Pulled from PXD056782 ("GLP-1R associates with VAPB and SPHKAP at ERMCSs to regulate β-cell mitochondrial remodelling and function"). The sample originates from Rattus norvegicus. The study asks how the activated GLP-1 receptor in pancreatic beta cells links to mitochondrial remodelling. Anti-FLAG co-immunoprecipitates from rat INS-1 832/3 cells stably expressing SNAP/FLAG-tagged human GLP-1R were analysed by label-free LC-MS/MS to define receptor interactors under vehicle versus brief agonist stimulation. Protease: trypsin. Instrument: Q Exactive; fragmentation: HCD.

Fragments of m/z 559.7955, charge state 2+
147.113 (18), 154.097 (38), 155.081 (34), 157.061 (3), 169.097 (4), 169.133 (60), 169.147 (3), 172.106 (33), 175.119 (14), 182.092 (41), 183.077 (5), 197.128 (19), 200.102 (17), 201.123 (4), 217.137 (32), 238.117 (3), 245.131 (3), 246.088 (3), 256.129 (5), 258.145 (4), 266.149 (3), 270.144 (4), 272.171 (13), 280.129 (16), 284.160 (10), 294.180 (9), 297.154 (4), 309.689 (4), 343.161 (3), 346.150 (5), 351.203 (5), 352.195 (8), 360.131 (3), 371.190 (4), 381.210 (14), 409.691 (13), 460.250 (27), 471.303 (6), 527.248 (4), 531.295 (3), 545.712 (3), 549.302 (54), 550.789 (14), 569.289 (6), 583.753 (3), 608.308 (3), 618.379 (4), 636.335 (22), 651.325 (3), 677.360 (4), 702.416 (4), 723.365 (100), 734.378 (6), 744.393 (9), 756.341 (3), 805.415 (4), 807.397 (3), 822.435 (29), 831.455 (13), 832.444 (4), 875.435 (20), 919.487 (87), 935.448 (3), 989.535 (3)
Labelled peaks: 723.37 (y7), 919.49 (y9), 169.13 (internal-PV-CO), 549.30 (y5), 182.09 (b2-H2O), 172.11 (a2), 822.44 (y8), 460.25 (y9++), 636.34 (y6), 197.13 (internal-PV), 147.11 (y1), 200.10 (b2), 280.13 (b3-NH3), 550.79 (prec-H2O++), 381.21 (y3), 284.16 (internal-PVS), 294.18 (y2), 183.08 (b2-NH3), 256.13 (internal-SPA), 371.19 (internal-PVSS), 297.15 (b3), 169.10 (internal-AP), 805.42 (y8-NH3), 343.16 (internal-SSPA), 807.40 (b9-H2O), 531.30 (y5-H2O), 238.12 (internal-SPA-H2O), 266.15 (y5-H2O++)
Suggested sequence: QAPVSSPASFK - 0.99
Mods: none; Elemental formula: C50H79N13O16; Precursor error: -0.3 ppm; Explained intensity: 68%; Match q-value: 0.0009; Species: Rattus norvegicus; Observed mass: 1117.576 Da; Residues the ladder does not order: Q1-A2, P7-A8